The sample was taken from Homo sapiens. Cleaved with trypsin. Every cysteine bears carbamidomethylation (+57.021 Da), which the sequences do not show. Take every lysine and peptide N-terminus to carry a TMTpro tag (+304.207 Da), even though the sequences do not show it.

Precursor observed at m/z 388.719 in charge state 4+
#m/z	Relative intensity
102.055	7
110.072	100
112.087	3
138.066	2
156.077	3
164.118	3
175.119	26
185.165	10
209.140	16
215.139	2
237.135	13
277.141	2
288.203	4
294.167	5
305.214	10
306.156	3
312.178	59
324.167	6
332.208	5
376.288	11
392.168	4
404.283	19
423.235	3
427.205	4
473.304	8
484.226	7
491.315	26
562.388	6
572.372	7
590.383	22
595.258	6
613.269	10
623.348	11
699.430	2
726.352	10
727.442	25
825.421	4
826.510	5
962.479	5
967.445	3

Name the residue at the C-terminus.
Arginine, symbol R.

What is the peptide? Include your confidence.
  VSVHVIEGDHR, 99%

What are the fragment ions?
175.119	y1
312.178	y2
427.205	y3
484.226	y4
613.269	y5
726.352	y6
825.421	y7
962.479	y8
404.283	b1
491.315	b2
590.383	b3
727.442	b4
826.510	b5
294.167	y2-H2O
595.258	y5-H2O
473.304	b2-H2O
572.372	b3-H2O
376.288	a1
562.388	a3
209.140	internal VH-CO
237.135	internal VH
306.156	internal SVH-H2O
324.167	internal SVH
423.235	internal SVHV
102.055	immonium E
110.072	immonium H
112.087	immonium R-NH3
305.214	whole tag

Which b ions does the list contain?
b1, b2, b3, b4 and b5.

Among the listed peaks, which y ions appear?
y1, y2, y3, y4, y5, y6, y7 and y8.